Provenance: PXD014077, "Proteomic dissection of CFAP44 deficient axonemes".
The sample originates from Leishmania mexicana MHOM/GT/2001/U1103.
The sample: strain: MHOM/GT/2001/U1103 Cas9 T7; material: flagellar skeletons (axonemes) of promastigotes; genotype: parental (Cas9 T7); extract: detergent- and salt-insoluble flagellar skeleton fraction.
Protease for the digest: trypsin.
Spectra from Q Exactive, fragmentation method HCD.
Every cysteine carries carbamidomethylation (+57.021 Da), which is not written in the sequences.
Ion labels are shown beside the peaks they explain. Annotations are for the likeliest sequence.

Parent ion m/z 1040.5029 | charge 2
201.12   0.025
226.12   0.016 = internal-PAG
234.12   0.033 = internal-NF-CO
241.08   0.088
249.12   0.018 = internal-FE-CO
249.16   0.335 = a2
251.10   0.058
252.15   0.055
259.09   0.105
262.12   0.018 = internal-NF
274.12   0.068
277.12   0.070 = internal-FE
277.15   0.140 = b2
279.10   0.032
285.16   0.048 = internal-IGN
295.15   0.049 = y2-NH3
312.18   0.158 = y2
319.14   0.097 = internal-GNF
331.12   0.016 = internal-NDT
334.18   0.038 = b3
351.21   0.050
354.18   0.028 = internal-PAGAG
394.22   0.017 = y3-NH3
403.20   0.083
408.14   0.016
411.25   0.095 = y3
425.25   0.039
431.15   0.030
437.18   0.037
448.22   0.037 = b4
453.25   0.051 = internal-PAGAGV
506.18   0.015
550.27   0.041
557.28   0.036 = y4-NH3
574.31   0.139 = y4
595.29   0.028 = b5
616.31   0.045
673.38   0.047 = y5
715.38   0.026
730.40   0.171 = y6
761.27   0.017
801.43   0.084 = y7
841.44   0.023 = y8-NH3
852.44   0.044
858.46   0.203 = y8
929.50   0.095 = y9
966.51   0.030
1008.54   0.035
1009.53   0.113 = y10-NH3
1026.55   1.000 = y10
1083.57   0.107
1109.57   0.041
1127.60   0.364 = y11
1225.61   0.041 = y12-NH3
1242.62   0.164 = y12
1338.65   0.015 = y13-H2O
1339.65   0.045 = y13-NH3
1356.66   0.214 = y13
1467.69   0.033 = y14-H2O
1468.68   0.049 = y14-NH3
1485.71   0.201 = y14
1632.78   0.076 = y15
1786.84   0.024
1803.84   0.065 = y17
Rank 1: YIGNFENDTPAGAGVYVHR - 0.99
Mods: none
Precursor mass error: +4.9 ppm
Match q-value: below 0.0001
Protein match: Phosphatidylinositol 4-phosphate 5-kinase (LMXM_05_1080, E9AKL5)
Position in protein: 363-381
Species: Leishmania mexicana